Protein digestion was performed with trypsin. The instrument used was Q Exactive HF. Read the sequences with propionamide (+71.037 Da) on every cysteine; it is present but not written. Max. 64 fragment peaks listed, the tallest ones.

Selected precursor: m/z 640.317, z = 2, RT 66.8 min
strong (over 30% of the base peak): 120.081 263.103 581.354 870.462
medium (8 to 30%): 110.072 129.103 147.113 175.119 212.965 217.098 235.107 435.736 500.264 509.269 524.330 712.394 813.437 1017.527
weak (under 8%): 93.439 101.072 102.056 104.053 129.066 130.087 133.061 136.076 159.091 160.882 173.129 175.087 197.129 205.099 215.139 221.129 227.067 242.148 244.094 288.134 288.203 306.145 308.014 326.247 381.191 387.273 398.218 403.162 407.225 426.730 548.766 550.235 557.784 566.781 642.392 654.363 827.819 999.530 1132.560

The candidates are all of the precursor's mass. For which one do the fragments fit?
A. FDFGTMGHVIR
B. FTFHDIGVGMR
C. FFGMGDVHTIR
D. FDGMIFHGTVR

A

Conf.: 99%
Fragment assignments: 104.053 = immonium M; 110.072 = immonium H; 120.081 = immonium F; 175.119 = y1; 205.099 = internal-FG; 235.107 = a2; 263.103 = b2; 288.134 = internal-FGT-H2O; 288.203 = y2; 306.145 = internal-FGT; 387.273 = y3; 398.218 = y7-H2O++; 407.225 = y7++; 426.730 = y8-H2O++; 435.736 = y8++; 500.264 = y9-H2O++; 509.269 = y9++; 524.330 = y4; 550.235 = b5-H2O; 557.784 = y10-H2O++; 566.781 = y10++; 581.354 = y5; 712.394 = y6; 813.437 = y7; 870.462 = y8; 999.530 = y9-H2O; 1017.527 = y9; 1132.560 = y10